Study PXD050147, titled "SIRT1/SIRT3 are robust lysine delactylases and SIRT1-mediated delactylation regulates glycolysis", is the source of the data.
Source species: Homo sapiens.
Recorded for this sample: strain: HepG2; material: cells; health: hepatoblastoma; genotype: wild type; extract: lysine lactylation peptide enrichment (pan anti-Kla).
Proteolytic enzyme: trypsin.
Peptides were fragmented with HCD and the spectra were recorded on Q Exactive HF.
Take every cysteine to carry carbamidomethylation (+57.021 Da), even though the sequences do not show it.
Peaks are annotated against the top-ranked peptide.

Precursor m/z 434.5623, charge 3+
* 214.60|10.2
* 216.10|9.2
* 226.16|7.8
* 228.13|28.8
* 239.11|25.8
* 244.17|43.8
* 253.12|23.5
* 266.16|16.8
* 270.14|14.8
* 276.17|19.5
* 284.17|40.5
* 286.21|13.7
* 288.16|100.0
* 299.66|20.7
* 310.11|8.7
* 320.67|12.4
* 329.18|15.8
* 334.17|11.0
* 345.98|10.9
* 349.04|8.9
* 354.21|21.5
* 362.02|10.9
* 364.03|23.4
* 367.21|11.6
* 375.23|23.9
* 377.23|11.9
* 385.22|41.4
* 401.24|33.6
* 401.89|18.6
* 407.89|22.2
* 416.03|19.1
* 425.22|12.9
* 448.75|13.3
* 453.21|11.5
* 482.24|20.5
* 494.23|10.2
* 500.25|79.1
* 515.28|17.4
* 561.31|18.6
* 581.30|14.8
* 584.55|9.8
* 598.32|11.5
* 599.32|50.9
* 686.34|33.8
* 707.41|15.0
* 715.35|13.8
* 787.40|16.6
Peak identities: y2 +HK (284.17) | y3 +T (385.22) | y4 +D (500.25) | y5 +V (599.32) | y6 +S (686.34) | y7 +T (787.40) | b2 +SK[Lactyl] (288.16) | b3 +L (401.24) | b4 +N (515.28) | y2-H2O (266.16) | y3-H2O (367.21) | y4-H2O (482.24) | b2-H2O (270.14) | b5-H2O (598.32) | b5-H2O 2+ (299.66) | int NT (216.10) | int LN (228.13) | int TH (239.11) | int LNT (329.18) | int VDTH (453.21)
Top hit: SK[Lactyl]LNTSVDTHK [probable, 85%]; else something else [unlikely, 15%]
Chemical formula: C54H92N16O21 | Calculated monoisotopic mass: 1300.6623 Da | Error: +2.1 ppm | Matched intensity: 58% | Backbone bonds with an ion: 8 of 10 | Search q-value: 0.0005